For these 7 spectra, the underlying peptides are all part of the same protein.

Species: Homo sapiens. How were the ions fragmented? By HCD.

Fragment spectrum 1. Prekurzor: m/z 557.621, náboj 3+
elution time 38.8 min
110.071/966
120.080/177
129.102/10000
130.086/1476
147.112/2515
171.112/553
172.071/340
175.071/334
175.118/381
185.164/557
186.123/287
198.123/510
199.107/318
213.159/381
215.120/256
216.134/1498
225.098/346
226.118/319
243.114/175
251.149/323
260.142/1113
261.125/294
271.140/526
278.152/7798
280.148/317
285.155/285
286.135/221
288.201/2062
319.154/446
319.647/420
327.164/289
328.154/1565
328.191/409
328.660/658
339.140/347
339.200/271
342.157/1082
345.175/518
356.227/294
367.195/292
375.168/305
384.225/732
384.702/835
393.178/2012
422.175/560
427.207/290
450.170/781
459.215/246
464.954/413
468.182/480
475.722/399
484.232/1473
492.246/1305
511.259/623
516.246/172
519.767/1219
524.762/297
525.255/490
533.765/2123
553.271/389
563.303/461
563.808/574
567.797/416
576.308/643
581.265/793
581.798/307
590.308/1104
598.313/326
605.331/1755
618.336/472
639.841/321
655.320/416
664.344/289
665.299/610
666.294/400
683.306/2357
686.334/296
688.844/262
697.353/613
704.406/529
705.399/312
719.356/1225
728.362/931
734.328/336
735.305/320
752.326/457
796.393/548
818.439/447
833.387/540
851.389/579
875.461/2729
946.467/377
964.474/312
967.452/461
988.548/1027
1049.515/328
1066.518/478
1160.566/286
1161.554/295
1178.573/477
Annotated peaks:
  147.112 y1 +K
  278.152 y2 +M
  393.178 y3 +D
  492.246 y4 +V
  605.331 y5 +L
  704.406 y6 +V
  818.439 y7 +N
  875.461 y8 +G
  988.548 y9 +L
  563.303 y10²⁺ +H
  728.362 y13²⁺ +ENS
  216.134 b2 +SK
  345.175 b3 +E
  459.215 b4 +N
  683.306 b6 +SH
  342.157 b6²⁺
  796.393 b7 +L
  427.207 b8²⁺ +G
  967.452 b9 +N
  484.232 b9²⁺
  1066.518 b10 +V
  533.765 b10²⁺
  590.308 b11²⁺ +L
  639.841 b12²⁺ +V
  697.353 b13²⁺ +D
  129.102 y1-H2O
  130.086 y1-NH3
  260.142 y2-H2O
  261.125 y2-NH3
  375.168 y3-H2O
  598.313 y11-NH3²⁺
  719.356 y13-H2O²⁺
  198.123 b2-H2O
  199.107 b2-NH3
  327.164 b3-H2O
  665.299 b6-H2O
  475.722 b9-NH3²⁺
  524.762 b10-H2O²⁺
  525.255 b10-NH3²⁺
  581.798 b11-NH3²⁺
  688.844 b13-NH3²⁺
  171.112 LG internal
  172.071 GN internal
  185.164 VL-CO internal
  213.159 VL internal
  225.098 SH internal
  251.149 HL internal
  271.140 GNV internal
  285.155 LGN internal
  339.140 NSH internal
  384.225 LGNV internal
  468.182 ENSH internal
  110.071 H immonium
  563.808 y10²⁺ M+1
Proposed sequence: SKENSHLGNVLVDMK
Conf.: high

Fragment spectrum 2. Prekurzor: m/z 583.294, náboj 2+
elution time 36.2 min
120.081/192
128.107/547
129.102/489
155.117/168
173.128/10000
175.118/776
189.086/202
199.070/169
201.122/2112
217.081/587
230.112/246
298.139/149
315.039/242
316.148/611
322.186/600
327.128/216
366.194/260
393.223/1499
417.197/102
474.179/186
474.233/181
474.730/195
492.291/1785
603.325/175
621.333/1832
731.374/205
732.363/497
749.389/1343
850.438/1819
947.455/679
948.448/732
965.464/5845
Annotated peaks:
  175.118 y1 +R
  322.186 y2 +F
  393.223 y3 +A
  492.291 y4 +V
  621.333 y5 +E
  749.389 y6 +Q
  850.438 y7 +T
  965.464 y8 +D
  201.122 b2 +TV
  316.148 b3 +D
  417.197 b4 +T
  603.325 y5-H2O
  731.374 y6-H2O
  732.363 y6-NH3
  366.194 y6-H2O²⁺
  947.455 y8-H2O
  474.233 y8-H2O²⁺
  298.139 b3-H2O
  173.128 a2
  189.086 DT-CO internal
  199.070 DT-H2O internal
  217.081 DT internal
  230.112 TQ internal
  474.179 DTQE internal
  120.081 F immonium
  474.730 y8-H2O²⁺ M+1
Proposed sequence: TVDTQEVAFR
Conf.: high

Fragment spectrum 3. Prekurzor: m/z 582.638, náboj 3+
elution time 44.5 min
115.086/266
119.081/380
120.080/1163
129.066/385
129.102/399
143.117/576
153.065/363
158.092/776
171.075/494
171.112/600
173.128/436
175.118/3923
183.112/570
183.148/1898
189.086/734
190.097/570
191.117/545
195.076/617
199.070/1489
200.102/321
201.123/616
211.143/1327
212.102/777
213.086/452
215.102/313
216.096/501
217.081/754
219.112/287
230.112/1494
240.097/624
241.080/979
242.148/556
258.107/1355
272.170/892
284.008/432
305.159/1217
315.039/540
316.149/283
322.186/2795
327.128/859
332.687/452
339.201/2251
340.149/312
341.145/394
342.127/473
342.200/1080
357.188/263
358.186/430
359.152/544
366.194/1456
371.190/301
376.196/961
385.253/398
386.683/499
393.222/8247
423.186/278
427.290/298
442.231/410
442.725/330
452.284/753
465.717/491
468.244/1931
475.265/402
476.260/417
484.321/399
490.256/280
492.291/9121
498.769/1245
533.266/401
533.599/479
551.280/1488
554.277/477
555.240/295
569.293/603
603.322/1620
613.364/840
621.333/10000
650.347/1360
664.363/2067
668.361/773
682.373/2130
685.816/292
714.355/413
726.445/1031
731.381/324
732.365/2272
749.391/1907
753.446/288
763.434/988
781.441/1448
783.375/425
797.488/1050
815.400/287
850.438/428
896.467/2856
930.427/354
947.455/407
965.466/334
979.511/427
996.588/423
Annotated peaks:
  175.118 y1 +R
  322.186 y2 +F
  393.222 y3 +A
  492.291 y4 +V
  621.333 y5 +E
  749.391 y6 +Q
  850.438 y7 +T
  965.466 y8 +D
  211.143 b2 +IP
  452.284 b4 +IQ
  682.373 b6 +ET
  781.441 b7 +V
  896.467 b8 +D
  158.092 y1-NH3
  305.159 y2-NH3
  376.196 y3-NH3
  475.265 y4-NH3
  603.322 y5-H2O
  731.381 y6-H2O
  732.365 y6-NH3
  366.194 y6-H2O²⁺
  947.455 y8-H2O
  664.363 b6-H2O
  763.434 b7-H2O
  979.511 b9-H2O
  183.148 a2
  753.446 a7
  143.117 VA-CO internal
  171.112 VA internal
  173.128 TV-CO internal
  183.112 TV-H2O internal
  189.086 DT-CO internal
  191.117 AF-CO internal
  199.070 DT-H2O internal
  201.123 TV internal
  212.102 TQ-H2O internal
  215.102 VD internal
  217.081 DT internal
  219.112 AF internal
  230.112 TQ internal
  240.097 QE-H2O internal
  242.148 IQ internal
  258.107 QE internal
  316.149 TVD internal
  339.201 PIQ internal
  341.145 QET-H2O internal
  359.152 QET internal
  371.190 IQE internal
  468.244 PIQE internal
  569.293 PIQET internal
  668.361 PIQETV internal
  120.080 F immonium
Proposed sequence: IPIQETVDTQEVAFR
Conf.: high

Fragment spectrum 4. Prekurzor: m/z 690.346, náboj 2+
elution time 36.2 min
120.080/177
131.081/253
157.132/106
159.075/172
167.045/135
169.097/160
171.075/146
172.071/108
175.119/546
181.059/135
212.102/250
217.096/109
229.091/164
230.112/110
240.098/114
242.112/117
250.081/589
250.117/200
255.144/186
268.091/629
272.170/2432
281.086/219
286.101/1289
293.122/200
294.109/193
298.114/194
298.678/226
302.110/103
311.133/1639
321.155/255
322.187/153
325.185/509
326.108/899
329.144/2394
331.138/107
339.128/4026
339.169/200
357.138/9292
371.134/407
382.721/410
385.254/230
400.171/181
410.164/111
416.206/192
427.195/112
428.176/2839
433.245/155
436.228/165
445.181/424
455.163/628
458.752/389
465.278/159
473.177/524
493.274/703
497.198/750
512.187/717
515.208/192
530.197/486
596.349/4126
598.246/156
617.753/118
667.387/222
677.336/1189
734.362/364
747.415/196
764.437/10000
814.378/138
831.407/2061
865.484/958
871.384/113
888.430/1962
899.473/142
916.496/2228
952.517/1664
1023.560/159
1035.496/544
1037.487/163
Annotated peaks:
  175.119 y1 +R
  272.170 y2 +P
  385.254 y3 +L
  596.349 y5 +PN
  667.387 y6 +A
  764.437 y7 +P
  382.721 y7²⁺
  865.484 y8 +T
  433.245 y8²⁺
  952.517 y9 +S
  1023.560 y10 +A
  286.101 b3 +(-17.03)-QSS
  357.138 b4 +A
  428.176 b5 +A
  515.208 b6 +S
  255.144 y2-NH3
  747.415 y7-NH3
  181.059 b2-H2O
  268.091 b3-H2O
  339.128 b4-H2O
  410.164 b5-H2O
  497.198 b6-H2O
  598.246 b7-H2O
  171.075 a2
  329.144 a4
  131.081 SA-CO internal
  159.075 SA internal
  169.097 PA internal
  212.102 PN internal
  230.112 SAA internal
  325.185 PNL internal
  493.274 PAPNL internal
Proposed sequence: (-17.03)-QSSAASTPAPNLPR
Conf.: high

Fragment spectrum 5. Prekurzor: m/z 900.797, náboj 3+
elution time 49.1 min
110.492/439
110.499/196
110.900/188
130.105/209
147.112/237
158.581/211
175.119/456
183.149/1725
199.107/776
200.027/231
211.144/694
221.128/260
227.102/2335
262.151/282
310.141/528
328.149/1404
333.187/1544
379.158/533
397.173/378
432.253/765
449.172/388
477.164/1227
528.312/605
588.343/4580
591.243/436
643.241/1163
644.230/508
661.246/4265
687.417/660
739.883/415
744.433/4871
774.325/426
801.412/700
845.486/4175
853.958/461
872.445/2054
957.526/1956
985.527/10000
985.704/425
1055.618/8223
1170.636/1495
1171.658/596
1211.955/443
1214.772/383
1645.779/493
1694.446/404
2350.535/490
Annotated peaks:
  175.119 y1 +R
  262.151 y2 +S
  333.187 y3 +A
  432.253 y4 +V
  588.343 y6 +GV
  687.417 y7 +V
  744.433 y8 +G
  845.486 y9 +T
  1055.618 y11 +PI
  528.312 y11²⁺
  1170.636 y12 +D
  801.412 b7
  872.445 b8 +A
  985.527 b9 +L
  1645.779 b15
  158.581 y3-NH3²⁺
  957.526 a9
  183.149 LP-CO internal
  199.107 PE-CO internal
  211.144 LP internal
  227.102 PE internal
  310.141 PET-H2O internal
  328.149 PET internal
  449.172 ETSM internal
  661.246 PETSMD internal
Proposed sequence: EVKDLSEALPETSMDPITGVGVVASR
Conf.: high

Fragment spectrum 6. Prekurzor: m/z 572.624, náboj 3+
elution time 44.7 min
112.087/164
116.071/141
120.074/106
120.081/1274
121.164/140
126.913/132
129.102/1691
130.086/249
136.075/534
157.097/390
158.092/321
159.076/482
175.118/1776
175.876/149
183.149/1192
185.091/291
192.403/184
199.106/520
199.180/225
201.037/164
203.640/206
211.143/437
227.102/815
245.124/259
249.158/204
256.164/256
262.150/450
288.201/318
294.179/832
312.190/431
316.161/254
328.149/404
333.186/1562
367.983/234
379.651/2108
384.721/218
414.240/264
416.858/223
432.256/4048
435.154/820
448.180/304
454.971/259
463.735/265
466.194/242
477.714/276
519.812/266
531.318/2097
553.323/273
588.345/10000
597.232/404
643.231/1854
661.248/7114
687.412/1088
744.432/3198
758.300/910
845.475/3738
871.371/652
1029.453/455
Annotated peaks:
  175.118 y1 +R
  262.150 y2 +S
  333.186 y3 +A
  432.256 y4 +V
  531.318 y5 +V
  588.345 y6 +G
  687.412 y7 +V
  744.432 y8 +G
  845.475 y9 +T
  227.102 b2 +PE
  328.149 b3 +T
  661.248 b6 +SMD
  758.300 b7 +P
  1029.453 b10 +ITG
  158.092 y1-NH3
  245.124 y2-NH3
  316.161 y3-NH3
  414.240 y4-H2O
  643.231 b6-H2O
  199.106 a2
  129.102 GV-CO internal
  157.097 GV internal
  159.076 TG internal
  183.149 PI-CO internal
  211.143 PI internal
  256.164 VGV internal
  294.179 PIT-H2O internal
  312.190 PIT internal
  435.154 TSMD internal
  112.087 R-NH3 immonium
Proposed sequence: PETSMDPITGVGVVASR
Conf.: high

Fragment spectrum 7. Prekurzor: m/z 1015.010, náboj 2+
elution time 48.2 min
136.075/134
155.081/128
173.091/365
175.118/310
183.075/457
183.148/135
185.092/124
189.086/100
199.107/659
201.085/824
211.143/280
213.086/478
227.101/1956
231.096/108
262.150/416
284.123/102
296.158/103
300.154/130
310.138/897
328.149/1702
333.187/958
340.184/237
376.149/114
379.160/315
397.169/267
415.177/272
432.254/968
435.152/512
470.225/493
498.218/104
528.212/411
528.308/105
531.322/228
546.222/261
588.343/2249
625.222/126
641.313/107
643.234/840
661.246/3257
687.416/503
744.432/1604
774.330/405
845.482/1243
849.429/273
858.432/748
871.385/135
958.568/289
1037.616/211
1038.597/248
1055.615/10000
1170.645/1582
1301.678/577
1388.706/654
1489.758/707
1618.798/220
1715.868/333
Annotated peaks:
  175.118 y1 +R
  262.150 y2 +S
  333.187 y3 +A
  432.254 y4 +V
  531.322 y5 +V
  588.343 y6 +G
  687.416 y7 +V
  744.432 y8 +G
  845.482 y9 +T
  958.568 y10 +I
  1055.615 y11 +P
  528.308 y11²⁺
  1170.645 y12 +D
  1301.678 y13 +M
  1388.706 y14 +S
  1489.758 y15 +T
  1618.798 y16 +E
  1715.868 y17 +P
  858.432 y17²⁺
  201.085 b2 +EA
  641.313 b6
  1037.616 y11-H2O
  1038.597 y11-NH3
  849.429 y17-H2O²⁺
  183.075 b2-H2O
  296.158 b3-H2O
  173.091 a2
  183.148 LP-CO internal
  185.092 DP-CO internal
  189.086 TS internal
  199.107 PE-CO internal
  211.143 LP internal
  213.086 DP internal
  227.101 PE internal
  231.096 ET internal
  310.138 PET-H2O internal
  328.149 PET internal
  340.184 LPE internal
  435.152 TSMD internal
  546.222 PETSM internal
  661.246 PETSMD internal
Proposed sequence: EALPETSMDPITGVGVVASR
Conf.: high

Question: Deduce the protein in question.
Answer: Multivesicular body subunit 12B (MVB12B, Q9H7P6).

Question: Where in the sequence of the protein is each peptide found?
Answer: EVKDLSEALPETSMDPITGVGVVASR (34-59), EALPETSMDPITGVGVVASR (40-59), PETSMDPITGVGVVASR (43-59), SKENSHLGNVLVDMK (101-115), IPIQETVDTQEVAFR (128-142), TVDTQEVAFR (133-142), QSSAASTPAPNLPR (208-221).

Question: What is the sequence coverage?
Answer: covered=70; length=319 residues; coverage=22%